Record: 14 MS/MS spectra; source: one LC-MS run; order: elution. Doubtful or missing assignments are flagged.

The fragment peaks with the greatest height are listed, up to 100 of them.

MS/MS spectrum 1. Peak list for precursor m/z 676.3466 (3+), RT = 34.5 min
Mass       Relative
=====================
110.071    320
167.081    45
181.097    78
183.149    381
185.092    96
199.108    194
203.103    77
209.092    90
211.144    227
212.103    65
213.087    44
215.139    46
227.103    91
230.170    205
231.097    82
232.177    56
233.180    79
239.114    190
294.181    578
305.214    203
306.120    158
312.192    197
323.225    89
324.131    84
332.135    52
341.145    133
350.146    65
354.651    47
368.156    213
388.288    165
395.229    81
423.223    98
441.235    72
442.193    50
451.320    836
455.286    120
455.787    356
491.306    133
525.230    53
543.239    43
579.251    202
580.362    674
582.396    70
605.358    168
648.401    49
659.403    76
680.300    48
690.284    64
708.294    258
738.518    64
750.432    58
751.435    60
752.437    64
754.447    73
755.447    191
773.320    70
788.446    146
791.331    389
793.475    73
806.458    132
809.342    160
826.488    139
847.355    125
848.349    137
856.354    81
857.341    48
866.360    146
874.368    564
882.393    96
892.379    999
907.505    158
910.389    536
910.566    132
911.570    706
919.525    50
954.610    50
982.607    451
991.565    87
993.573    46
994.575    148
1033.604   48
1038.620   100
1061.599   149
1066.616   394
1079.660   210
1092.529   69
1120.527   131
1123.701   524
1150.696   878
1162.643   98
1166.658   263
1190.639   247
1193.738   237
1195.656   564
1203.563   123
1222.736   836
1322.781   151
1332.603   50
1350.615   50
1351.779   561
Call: HTEPNETTPLTEPEK(+304.21)
Estimated confidence: 99%
Annotation: y1 451.320, y2 580.362, y4 806.458, y5 907.505, b2 239.114, b3 368.156, b5 579.251, b6 708.294, b6^2+ 354.651, b7 809.342, b8 910.389, b10 1120.527, b12 1350.615, y3-H2O 659.403, y4-H2O 788.446, b3-H2O 350.146, b6-H2O 690.284, b7-H2O 791.331, b8-H2O 892.379, b11-H2O 1203.563, b12-H2O 1332.603, a6 680.300, a8 882.393, a10 1092.529, TPL-H2O internal 294.181, TPL internal 312.192, EPN internal 341.145, PLTE internal 441.235, TEPN internal 442.193, PNETT internal 543.239, imm(H) 110.071, whole tag 305.214

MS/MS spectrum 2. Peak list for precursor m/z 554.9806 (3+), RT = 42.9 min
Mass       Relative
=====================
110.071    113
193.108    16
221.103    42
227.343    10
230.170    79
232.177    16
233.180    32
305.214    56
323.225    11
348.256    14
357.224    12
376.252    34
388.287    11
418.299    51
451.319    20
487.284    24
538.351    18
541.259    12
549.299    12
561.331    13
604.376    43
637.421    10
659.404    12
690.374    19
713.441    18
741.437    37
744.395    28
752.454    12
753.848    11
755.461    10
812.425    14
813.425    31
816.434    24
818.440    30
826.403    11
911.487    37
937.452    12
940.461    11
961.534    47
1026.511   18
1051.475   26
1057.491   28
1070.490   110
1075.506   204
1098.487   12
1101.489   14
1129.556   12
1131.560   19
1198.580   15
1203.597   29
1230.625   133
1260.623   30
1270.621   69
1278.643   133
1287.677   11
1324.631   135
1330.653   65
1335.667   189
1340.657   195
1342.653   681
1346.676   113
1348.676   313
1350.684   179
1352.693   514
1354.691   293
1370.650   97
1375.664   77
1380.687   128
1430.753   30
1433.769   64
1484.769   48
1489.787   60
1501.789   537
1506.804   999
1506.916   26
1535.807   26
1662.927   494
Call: unknown

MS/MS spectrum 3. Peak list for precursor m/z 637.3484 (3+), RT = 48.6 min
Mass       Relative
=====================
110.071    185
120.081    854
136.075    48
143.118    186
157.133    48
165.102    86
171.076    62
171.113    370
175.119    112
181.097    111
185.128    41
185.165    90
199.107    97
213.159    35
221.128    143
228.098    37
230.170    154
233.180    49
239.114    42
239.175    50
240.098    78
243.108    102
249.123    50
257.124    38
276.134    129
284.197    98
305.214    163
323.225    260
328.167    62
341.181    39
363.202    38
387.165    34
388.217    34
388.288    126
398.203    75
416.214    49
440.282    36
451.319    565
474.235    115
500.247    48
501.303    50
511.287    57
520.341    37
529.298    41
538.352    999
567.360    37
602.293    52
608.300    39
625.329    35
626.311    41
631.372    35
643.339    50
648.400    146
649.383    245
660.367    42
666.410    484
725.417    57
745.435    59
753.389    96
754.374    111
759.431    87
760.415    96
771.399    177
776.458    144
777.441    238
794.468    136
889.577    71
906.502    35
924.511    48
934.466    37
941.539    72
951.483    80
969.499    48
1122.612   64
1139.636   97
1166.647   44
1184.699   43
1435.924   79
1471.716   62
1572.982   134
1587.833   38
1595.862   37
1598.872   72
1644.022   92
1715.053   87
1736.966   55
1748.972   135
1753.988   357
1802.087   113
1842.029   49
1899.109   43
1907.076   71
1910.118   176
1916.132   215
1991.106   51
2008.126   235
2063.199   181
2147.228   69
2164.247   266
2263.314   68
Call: LGTSGLNQPTFQQSK(+304.21)
Estimated confidence: 99%
Annotation: y1 451.319, y2 538.352, y3 666.410, y4 794.468, y5 941.539, y7 1139.636, b2 171.113, b5 416.214, b6 529.298, b7 643.339, b8 771.399, b10 969.499, y2-H2O 520.341, y3-H2O 648.400, y3-NH3 649.383, y4-H2O 776.458, y4-NH3 777.441, y5-NH3 924.511, y7-NH3 1122.612, b4-H2O 341.181, b5-H2O 398.203, b6-H2O 511.287, b7-H2O 625.329, b7-NH3 626.311, b8-H2O 753.389, b8-NH3 754.374, b10-H2O 951.483, a2 143.118, a5 388.217, a6 501.303, PT-H2O internal 181.097, PT internal 199.107, TF-CO internal 221.128, NQ internal 243.108, TF internal 249.123, QQ internal 257.124, FQ internal 276.134, QPTF internal 474.235, PTFQQ internal 602.293, imm(F) 120.081, whole tag 305.214

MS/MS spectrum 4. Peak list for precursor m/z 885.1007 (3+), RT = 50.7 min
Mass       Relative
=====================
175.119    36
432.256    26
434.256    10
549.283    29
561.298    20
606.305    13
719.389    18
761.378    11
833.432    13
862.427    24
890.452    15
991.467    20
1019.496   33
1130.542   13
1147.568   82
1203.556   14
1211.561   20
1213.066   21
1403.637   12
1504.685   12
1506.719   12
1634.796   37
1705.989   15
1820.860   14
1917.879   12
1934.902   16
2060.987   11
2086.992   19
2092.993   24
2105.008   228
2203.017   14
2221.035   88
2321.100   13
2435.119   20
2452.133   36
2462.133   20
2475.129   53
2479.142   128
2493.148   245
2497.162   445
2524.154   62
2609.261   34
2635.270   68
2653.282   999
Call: (+304.21)-EN(+0.98)GINGELTSADRETAEEVSAR
Estimated confidence: 99%
Annotation: y1 175.119, y4 432.256, y5 561.298, y7 761.378, y8 862.427, y9 991.467, y10 1147.568, y15 1634.796, y17 1820.860, y18 1934.902, y20 2105.008, b1 434.256, b2 549.283, b3 606.305, b4 719.389, b5 833.432, b6 890.452, b7 1019.496, b12 1506.719, b17 2092.993, b19 2321.100, y10-NH3 1130.542, y13-NH3 1403.637, y14-NH3 1504.685, y18-NH3 1917.879, y20-H2O 2086.992, y21-NH3 2203.017, b21-NH3 2462.133, parent 2653.282

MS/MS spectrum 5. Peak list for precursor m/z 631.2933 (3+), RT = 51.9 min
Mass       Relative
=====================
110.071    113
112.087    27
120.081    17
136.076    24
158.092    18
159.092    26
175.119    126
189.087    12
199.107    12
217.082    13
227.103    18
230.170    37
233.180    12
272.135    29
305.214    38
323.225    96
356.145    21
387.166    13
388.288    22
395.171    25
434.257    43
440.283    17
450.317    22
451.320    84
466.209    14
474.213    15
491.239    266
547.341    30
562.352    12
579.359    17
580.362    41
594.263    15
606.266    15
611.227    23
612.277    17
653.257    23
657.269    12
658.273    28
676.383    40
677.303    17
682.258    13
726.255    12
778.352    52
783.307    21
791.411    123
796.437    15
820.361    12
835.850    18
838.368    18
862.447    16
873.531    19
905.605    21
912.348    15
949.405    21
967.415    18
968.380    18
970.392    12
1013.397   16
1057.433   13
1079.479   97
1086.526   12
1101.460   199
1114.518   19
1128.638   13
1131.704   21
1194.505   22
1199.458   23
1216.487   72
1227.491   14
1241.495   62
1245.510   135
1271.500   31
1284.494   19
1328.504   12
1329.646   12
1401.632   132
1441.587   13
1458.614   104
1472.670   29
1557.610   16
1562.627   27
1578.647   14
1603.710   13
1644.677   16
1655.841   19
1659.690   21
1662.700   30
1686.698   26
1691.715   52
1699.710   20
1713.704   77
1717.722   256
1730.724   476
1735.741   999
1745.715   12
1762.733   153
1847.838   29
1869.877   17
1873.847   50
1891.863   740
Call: no peptide assigned

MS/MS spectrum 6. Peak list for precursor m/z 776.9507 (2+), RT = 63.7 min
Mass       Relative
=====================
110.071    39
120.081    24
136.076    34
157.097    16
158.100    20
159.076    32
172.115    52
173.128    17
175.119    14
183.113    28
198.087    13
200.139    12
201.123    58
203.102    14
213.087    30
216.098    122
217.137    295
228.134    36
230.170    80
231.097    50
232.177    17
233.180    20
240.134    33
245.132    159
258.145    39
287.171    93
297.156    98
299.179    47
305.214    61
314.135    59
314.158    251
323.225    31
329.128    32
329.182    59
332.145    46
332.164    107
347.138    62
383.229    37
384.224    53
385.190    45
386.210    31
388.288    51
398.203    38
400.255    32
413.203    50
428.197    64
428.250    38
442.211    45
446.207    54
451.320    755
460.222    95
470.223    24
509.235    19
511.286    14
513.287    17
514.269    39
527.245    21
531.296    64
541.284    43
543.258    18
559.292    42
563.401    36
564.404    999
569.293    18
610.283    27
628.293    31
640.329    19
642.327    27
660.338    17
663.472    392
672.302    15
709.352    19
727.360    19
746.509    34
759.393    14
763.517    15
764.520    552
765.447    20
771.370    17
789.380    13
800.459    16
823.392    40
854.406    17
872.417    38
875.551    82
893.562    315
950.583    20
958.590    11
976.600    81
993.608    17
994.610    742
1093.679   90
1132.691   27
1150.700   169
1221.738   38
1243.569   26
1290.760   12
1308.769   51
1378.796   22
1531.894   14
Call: MLSAGVTETVLK(+304.21)
Estimated confidence: 99%
Annotation: y1 451.320, y2 564.404, y3 663.472, y4 764.520, y5 893.562, y6 994.610, y7 1093.679, y8 1150.700, y9 1221.738, y10 1308.769, b2 245.132, b3 332.164, b5 460.222, b6 559.292, b7 660.338, b8 789.380, y4-H2O 746.509, y5-H2O 875.551, y6-H2O 976.600, y8-H2O 1132.691, y10-H2O 1290.760, b4-H2O 385.190, b5-H2O 442.211, b6-H2O 541.284, b7-H2O 642.327, b8-H2O 771.370, b9-H2O 872.417, a2 217.137, a6 531.296, GV internal 157.097, SA internal 159.076, LS-CO internal 173.128, LS-H2O internal 183.113, SAG-H2O internal 198.087, LS internal 201.123, TE-CO internal 203.102, TE-H2O internal 213.087, SAG internal 216.098, AGV internal 228.134, TE internal 231.097, GVT-H2O internal 240.134, GVT internal 258.145, TET-H2O internal 314.135, LSAG internal 329.182, TET internal 332.145, whole tag 305.214

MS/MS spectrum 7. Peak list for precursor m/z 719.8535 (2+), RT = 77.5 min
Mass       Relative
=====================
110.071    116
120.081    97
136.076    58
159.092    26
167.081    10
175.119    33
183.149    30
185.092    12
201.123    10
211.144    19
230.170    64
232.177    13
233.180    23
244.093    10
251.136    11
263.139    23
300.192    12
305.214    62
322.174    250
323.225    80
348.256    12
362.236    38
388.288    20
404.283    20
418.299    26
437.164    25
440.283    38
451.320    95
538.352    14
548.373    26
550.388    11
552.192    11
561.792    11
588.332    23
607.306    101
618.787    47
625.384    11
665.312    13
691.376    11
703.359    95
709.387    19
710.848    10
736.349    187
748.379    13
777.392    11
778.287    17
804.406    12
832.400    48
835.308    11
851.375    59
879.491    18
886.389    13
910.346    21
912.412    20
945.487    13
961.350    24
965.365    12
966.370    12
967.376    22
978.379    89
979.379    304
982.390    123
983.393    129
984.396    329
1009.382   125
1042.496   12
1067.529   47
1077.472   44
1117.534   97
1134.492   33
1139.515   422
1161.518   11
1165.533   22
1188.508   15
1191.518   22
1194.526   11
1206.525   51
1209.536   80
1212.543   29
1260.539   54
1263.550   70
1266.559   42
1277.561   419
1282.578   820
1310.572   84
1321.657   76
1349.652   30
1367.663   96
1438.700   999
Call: (+304.21)-GPEDEIGDPLA, carrying a sodium ion in place of a proton (+21.982 Da) at an undetermined site
Estimated confidence: 90%
Annotation: y3 300.192, y6 607.306, y7 736.349, y8 851.375, y10 1077.472, b1 362.236, b3 588.332, b4 703.359, b5 832.400, b6 945.487, b8 1139.515, b10 1349.652, a5 804.406, a10 1321.657, parent-H2O^2+ 710.848, parent 1438.700, whole tag 305.214

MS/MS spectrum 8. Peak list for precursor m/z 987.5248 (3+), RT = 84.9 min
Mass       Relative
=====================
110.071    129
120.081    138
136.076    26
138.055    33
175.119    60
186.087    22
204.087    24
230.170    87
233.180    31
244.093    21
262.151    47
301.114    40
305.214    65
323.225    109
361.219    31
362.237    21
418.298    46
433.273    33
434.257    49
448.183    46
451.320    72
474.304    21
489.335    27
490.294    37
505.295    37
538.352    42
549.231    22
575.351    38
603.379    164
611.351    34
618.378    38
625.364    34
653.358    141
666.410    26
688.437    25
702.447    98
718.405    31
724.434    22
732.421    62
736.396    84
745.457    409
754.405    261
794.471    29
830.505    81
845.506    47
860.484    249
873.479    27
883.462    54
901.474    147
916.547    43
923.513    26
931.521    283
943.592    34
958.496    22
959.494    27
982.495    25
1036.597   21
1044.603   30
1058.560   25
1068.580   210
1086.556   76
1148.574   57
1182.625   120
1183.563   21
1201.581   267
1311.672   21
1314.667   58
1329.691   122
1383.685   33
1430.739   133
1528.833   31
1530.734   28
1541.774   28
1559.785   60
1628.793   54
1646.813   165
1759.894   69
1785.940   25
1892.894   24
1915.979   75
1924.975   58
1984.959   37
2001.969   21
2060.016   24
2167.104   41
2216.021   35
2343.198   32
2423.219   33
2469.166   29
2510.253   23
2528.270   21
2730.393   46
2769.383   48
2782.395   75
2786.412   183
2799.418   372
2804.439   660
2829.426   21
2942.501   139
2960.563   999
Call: (+304.21)-EALNLAQMQEQTLQLEQQSK(+304.21) + a sodium ion in place of a proton (+21.982 Da) (site open)
Estimated confidence: 40%
Lower-ranked matches: none of these (60%)
Annotation: y1 451.320, y2 538.352, y3 666.410, y4 794.471, y5 923.513, y6 1036.597, y12 1785.940, y17 2343.198, b1 434.257, b2 505.295, b3 618.378, b4 732.421, b5 845.506, b6 916.547, b7 1044.603, b14 1924.975, b16 2167.104, b18 2423.219, b19 2510.253, parent 2960.563, whole tag 305.214

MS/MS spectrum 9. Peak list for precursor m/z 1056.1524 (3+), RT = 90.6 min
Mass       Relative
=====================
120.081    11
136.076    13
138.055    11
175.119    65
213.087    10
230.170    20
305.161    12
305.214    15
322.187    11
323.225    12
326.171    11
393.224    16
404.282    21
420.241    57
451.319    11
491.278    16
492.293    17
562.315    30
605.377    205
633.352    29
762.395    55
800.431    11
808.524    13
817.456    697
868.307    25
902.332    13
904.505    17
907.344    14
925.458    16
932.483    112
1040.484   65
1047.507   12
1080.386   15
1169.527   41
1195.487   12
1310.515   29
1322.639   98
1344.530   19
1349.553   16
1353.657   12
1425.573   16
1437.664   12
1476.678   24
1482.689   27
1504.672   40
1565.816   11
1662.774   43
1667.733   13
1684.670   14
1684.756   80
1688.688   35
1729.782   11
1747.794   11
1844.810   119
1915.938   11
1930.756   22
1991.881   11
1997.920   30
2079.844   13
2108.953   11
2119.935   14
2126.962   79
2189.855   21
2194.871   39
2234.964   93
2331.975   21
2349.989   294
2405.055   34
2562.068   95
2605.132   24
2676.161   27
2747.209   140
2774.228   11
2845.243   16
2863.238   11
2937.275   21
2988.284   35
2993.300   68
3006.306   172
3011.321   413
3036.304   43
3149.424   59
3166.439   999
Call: (+304.21)-DAAAEYDELAEPQDFQDDPDIVAFR plus a sodium ion in place of a proton (+21.982 Da), site not determined
Estimated confidence: 90%
Annotation: y1 175.119, y2 322.187, y3 393.224, y4 492.293, y5 605.377, y7 817.456, y8 932.483, y9 1047.507, y11 1322.639, y12 1437.664, y14 1662.774, y17 1997.920, y18 2126.962, y20 2405.055, y22 2605.132, y23 2676.161, y24 2747.209, b1 420.241, b2 491.278, b3 562.315, b4 633.352, b5 762.395, b6 925.458, b7 1040.484, b8 1169.527, b10 1353.657, b11 1504.672, b13 1729.782, b14 1844.810, b15 1991.881, b16 2119.935, b17 2234.964, b18 2349.989, b20 2562.068, b22 2774.228, b23 2845.243, y2-NH3 305.161, y7-NH3 800.431, y18-H2O 2108.953, b18-H2O 2331.975, a11 1476.678, parent 3166.439, DP internal 213.087, PDI internal 326.171, imm(F) 120.081, imm(Y) 136.076, whole tag 305.214

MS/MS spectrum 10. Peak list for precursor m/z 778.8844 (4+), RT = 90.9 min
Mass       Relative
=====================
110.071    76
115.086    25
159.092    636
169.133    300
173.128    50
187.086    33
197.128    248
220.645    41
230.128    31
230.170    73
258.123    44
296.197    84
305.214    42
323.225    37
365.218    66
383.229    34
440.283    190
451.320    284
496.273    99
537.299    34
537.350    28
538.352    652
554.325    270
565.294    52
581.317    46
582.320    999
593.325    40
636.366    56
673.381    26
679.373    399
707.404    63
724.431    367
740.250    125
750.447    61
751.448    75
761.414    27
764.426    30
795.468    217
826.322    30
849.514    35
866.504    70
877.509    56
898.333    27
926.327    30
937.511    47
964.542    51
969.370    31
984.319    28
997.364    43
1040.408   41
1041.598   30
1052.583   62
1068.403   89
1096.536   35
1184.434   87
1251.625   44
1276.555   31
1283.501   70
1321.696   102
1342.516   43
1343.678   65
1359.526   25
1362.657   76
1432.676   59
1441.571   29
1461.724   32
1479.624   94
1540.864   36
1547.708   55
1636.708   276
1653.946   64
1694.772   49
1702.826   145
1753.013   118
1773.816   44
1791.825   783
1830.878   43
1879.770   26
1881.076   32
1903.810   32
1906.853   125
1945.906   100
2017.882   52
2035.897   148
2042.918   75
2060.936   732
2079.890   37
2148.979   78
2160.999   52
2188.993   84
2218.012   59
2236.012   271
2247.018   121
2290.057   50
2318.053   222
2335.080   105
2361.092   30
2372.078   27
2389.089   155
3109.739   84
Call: (+304.21)-NYPVVSIEDPFDQDDWAAWSK(+304.21) + a sodium ion in place of a proton (+21.982 Da) (site open)
Estimated confidence: 90%
Annotation: y1 451.320, y2 538.352, y3 724.431, y4 795.468, y5 866.504, y6 1052.583, y10 1547.708, y11 1694.772, y12 1791.825, y13 1906.853, y14 2035.897, y15 2148.979, y16 2236.012, y17 2335.080, b2 582.320, b3 679.373, b5 877.509, b6 964.542, b9 1321.696, b12 1702.826, b13 1830.878, b14 1945.906, b15 2060.936, b16 2247.018, b17 2318.053, b18 2389.089, y3-NH3 707.404, y12-H2O 1773.816, y14-H2O 2017.882, y16-H2O 2218.012, b2-NH3 565.294, b4-NH3 761.414, b15-H2O 2042.918, b18-NH3 2372.078, a2 554.325, a5 849.514, a17 2290.057, a18 2361.092, PV-CO internal 169.133, PV internal 197.128, WA-CO internal 230.128, WA internal 258.123, PVV internal 296.197, PVVS internal 383.229, PFD(+21.98)QDD internal 740.250, imm(W) 159.092, whole tag 305.214

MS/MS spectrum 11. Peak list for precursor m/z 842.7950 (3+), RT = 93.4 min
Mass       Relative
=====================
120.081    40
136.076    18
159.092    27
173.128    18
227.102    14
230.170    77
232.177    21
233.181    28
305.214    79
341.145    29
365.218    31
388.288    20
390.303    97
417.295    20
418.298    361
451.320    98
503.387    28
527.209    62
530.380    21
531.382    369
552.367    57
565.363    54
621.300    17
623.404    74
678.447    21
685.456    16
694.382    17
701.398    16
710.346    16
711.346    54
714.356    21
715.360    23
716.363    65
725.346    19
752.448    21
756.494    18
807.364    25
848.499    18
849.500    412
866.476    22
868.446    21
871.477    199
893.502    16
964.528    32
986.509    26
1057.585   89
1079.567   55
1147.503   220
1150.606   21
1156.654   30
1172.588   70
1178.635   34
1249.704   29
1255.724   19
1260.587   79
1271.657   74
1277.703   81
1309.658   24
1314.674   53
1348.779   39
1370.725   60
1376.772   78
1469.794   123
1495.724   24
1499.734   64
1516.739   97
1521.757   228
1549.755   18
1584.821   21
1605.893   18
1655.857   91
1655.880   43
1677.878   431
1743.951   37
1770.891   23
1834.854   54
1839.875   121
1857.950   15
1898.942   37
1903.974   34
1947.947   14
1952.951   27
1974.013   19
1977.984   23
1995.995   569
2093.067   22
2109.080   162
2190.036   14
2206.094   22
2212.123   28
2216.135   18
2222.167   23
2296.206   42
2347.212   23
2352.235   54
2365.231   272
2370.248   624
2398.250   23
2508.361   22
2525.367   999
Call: no confident match

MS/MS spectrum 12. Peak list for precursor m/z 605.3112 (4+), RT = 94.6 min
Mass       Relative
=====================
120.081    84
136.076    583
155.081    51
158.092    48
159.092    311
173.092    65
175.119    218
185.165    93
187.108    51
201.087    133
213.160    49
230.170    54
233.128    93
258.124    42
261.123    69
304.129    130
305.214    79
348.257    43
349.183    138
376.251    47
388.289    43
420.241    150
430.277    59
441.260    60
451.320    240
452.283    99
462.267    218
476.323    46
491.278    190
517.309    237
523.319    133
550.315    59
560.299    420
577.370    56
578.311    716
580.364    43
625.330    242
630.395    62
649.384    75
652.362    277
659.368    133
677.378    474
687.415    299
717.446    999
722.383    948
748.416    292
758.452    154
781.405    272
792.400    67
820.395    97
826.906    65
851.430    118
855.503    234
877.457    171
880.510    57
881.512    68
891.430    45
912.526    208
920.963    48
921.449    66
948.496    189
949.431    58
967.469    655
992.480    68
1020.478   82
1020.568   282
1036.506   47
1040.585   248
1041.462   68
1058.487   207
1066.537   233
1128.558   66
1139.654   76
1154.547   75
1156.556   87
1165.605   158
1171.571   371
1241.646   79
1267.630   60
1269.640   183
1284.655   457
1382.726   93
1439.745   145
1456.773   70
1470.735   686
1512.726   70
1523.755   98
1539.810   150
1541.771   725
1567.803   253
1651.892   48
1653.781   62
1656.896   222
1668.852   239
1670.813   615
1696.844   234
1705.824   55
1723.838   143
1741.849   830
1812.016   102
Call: unknown

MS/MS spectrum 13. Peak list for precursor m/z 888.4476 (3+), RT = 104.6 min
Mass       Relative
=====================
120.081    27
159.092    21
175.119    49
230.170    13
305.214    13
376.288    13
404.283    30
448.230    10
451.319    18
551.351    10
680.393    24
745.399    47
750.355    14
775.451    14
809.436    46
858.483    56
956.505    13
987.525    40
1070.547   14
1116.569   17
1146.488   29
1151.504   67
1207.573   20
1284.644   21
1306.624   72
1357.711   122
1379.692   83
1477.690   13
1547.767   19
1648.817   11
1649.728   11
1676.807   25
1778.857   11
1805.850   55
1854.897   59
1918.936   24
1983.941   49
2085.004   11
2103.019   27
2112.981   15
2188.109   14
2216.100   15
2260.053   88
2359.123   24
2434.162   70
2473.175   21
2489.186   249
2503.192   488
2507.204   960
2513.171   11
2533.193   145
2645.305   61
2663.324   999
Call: (+304.21)-VFEEFNVDLQEELPSLWSR, carrying a sodium ion in place of a proton (+21.982 Da) at an undetermined site
Estimated confidence: 90%
Annotation: y1 175.119, y3 448.230, y6 745.399, y7 858.483, y8 987.525, y9 1116.569, y11 1357.711, y15 1854.897, y16 1983.941, y17 2112.981, y18 2260.053, b1 404.283, b2 551.351, b3 680.393, b4 809.436, b5 956.505, b6 1070.547, b8 1306.624, b10 1547.767, b11 1676.807, b12 1805.850, b13 1918.936, b15 2103.019, b16 2216.100, y12-NH3 1477.690, b15-H2O 2085.004, a1 376.288, a11 1648.817, a16 2188.109, parent 2663.324, imm(F) 120.081, imm(W) 159.092, whole tag 305.214

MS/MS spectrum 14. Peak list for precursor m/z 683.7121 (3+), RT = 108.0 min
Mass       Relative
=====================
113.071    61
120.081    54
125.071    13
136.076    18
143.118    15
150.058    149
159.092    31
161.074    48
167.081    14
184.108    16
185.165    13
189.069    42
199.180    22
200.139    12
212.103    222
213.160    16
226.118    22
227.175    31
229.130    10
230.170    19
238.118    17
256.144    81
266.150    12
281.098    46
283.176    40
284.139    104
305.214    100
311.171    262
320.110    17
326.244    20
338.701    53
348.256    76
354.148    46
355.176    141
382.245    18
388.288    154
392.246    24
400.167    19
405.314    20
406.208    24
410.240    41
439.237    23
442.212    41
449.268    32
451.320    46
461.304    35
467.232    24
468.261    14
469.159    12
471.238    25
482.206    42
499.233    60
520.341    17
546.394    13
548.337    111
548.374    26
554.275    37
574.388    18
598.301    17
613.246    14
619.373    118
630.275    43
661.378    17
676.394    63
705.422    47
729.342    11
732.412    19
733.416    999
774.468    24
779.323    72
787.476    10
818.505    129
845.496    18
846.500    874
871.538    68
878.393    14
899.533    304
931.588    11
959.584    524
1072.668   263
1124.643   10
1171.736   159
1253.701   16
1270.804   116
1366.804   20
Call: (+304.21)-SGVAGGILLVVPNVMGMM
Estimated confidence: 99%
Annotation: y1 150.058, y2 281.098, y4 469.159, y7 779.323, y8 878.393, b1 392.246, b2 449.268, b3 548.337, b4 619.373, b5 676.394, b6 733.416, b7 846.500, b8 959.584, b9 1072.668, b10 1171.736, b11 1270.804, y3-H2O 320.110, a3 520.341, a6 705.422, a7 818.505, a8 931.588, MG-CO internal 161.074, PN-CO internal 184.108, LV-CO internal 185.165, MG internal 189.069, IL-CO internal 199.180, PN internal 212.103, LV internal 213.160, IL internal 227.175, VPN internal 311.171, LLV internal 326.244, VVPN internal 410.240, PNVM internal 442.212, PNVMG internal 499.233, PNVMGM internal 630.275, whole tag 305.214

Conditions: The specimen is from Rattus norvegicus. Recorded for this sample: material: hippocampus; time: young adult (8 weeks old at start); tmt mix: ethanol gavage and water gavage rats; fraction: 24. The proteins underwent trypsin digestion. Instrument of acquisition: Q Exactive HF.